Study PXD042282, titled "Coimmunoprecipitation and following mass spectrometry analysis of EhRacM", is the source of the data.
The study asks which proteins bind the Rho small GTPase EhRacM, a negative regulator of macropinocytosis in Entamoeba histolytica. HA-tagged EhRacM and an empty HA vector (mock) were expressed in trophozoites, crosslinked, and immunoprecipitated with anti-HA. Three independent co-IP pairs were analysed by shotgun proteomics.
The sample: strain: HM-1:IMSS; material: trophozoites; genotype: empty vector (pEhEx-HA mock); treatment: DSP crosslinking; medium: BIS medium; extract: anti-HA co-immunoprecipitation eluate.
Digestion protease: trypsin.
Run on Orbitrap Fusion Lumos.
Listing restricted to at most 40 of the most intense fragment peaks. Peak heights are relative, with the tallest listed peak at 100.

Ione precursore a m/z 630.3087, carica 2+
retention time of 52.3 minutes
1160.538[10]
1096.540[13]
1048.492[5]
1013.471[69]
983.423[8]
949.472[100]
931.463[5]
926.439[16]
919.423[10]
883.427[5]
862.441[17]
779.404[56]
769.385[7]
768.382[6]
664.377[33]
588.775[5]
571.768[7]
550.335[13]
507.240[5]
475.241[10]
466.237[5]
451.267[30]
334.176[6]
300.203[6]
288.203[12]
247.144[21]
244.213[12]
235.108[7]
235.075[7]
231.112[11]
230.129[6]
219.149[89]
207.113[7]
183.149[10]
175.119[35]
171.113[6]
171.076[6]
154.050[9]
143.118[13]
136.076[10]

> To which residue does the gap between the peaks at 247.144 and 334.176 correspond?
Peak-to-peak difference 87.032; matches serine (S), residue mass 87.032.

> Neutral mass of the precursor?
Neutral mass = 2 × (m/z − 1.00728) = 1258.603 Da.

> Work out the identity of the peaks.
imm. Y 136.076
y1 175.119
int. FS-CO 207.113
a2 219.149
int. SM(+15.99) 235.075
int. FS 235.108
b2 247.144
y2 288.203
b3 334.176
y3 451.267
y8-CH4SO++ 475.241
y8++ 507.240
y4 550.335
y9-H2O++ 571.768
y5 664.377
y6 779.404
y7-CH4SO 862.441
y7 926.439
y8-CH4SO 949.472
y8 1013.471
y9-CH4SO 1096.540
y9 1160.538

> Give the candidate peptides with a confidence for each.
* VFSM(+15.99)DNVYIR | very high, 99%